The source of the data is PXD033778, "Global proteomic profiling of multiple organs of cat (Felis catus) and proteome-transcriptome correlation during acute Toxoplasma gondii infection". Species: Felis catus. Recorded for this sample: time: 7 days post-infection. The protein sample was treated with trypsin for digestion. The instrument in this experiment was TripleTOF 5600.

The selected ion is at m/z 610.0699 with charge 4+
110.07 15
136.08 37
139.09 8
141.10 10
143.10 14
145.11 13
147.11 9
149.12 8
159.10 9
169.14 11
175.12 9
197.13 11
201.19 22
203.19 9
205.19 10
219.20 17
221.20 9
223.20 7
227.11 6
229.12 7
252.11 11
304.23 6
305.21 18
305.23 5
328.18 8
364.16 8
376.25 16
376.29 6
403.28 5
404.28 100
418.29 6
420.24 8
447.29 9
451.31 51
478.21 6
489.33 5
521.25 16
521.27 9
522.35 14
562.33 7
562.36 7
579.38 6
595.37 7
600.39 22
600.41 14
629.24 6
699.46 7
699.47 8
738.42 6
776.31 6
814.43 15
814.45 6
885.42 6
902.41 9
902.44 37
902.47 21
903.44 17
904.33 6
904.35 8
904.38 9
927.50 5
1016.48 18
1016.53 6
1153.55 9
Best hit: (itraq8)-VPVVIDMPEHNPGNLGGTMR
Est. probability: 90%
Mods: an iTRAQ 8-plex tag on the N-terminus
Molecular formula: C98[13C]7H173N30[15N]O31S2
Calculated mass: 2436.2560 Da
Precursor mass error: -2.3 ppm
Bond coverage: 8 of 19
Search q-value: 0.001
Source protein: CTP synthase (CTPS2, A0ABI7W2S4)
Marked peaks: b1 404.28; y9 902.44; b14 2+ 902.47; tag ion 305.21; y10 1016.48; y5 521.25; immonium H 110.07; b3 600.41; y11 1153.55; b4 699.47; int VID 328.18; int PEH 364.16; y9-NH3 885.42; a1 376.29